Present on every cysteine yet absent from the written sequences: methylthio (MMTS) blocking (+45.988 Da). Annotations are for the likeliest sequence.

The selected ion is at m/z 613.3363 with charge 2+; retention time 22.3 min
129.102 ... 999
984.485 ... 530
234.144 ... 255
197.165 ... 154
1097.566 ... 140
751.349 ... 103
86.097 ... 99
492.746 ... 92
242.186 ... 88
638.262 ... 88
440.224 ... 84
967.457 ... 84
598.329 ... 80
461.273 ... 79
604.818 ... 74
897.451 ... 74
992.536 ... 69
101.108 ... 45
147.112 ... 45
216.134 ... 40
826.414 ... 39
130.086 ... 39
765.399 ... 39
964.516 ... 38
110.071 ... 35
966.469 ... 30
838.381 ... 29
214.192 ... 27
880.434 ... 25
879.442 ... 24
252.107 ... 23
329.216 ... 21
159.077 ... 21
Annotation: 147.112 -> y1; 234.144 -> y2; 461.273 -> y4; 598.329 -> y5; 826.414 -> y7; 897.451 -> y8; 984.485 -> y9; 492.746 -> y9++; 1097.566 -> y10; 242.186 -> b2; 329.216 -> b3; 765.399 -> b7; 879.442 -> b8; 440.224 -> b8++; 129.102 -> y1-H2O; 130.086 -> y1-NH3; 216.134 -> y2-H2O; 966.469 -> y9-H2O; 967.457 -> y9-NH3; 101.108 -> a1; 214.192 -> a2; 604.818 -> parent-NH3++; 159.077 -> int(SA); 252.107 -> int(NH); 86.097 -> imm. L/I; 110.071 -> imm. H
Assignment: KISANNHNISK (prob. 99%)
PTMs: none
Mass error: +0.5 ppm
Share of listed intensity explained: 86%
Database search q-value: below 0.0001
Observed mass: 1224.658 Da
Order taken from the database: none

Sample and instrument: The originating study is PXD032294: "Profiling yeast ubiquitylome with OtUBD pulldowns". The analysed material came from Saccharomyces cerevisiae. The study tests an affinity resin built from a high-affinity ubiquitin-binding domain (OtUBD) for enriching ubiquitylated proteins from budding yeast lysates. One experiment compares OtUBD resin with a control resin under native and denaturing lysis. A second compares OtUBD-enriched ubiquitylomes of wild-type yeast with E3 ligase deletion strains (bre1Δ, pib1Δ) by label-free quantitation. Experimental condition: material: whole cell lysate, affinity pulldown eluate; medium: YPD; time: mid-exponential phase. Digestion enzyme: trypsin. Instrument of acquisition: Q Exactive.